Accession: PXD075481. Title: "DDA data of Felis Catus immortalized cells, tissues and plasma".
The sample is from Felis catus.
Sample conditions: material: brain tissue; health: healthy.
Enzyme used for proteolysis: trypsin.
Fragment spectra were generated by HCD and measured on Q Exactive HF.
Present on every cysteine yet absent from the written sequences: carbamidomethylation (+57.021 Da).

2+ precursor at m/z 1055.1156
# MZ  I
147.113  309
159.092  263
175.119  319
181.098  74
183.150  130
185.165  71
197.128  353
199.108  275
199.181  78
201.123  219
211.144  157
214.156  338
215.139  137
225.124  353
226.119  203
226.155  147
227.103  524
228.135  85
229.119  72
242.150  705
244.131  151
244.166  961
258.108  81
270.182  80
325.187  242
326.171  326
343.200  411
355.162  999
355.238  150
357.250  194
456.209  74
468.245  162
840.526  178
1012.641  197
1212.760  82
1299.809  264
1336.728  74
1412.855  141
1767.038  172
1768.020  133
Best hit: QLTPEQLSSLSTLLQLLPK (prob. 99%)
PTMs: none; Chemical formula: C95H165N23O30; Share of listed intensity explained: 77%; From protein: Protein tyrosine phosphatase receptor type N (PTPRN, A0ABI7ZVX2); Location: 352-370; Protein's organism: Felis catus; Order not fixed by the main ion series: Q1-L2, P4-S8, S9-L10, S11-L16
Marked peaks: 147.11 -> y1, 244.17 -> y2, 357.25 -> y3, 1012.64 -> y9, 1212.76 -> y11, 1767.04 -> y16, 242.15 -> b2, 343.20 -> b3, 226.16 -> y2-H2O, 225.12 -> b2-NH3, 325.19 -> b3-H2O, 326.17 -> b3-NH3, 214.16 -> a2, 181.10 -> internal TP-H2O, 183.15 -> internal LP-CO, 197.13 -> internal LT-H2O, 199.11 -> internal TP, 201.12 -> internal LS, 211.14 -> internal LP, 215.14 -> internal LT, 227.10 -> internal PE, 258.11 -> internal EQ, 355.16 -> internal PEQ, 456.21 -> internal TPEQ, 468.25 -> internal PEQL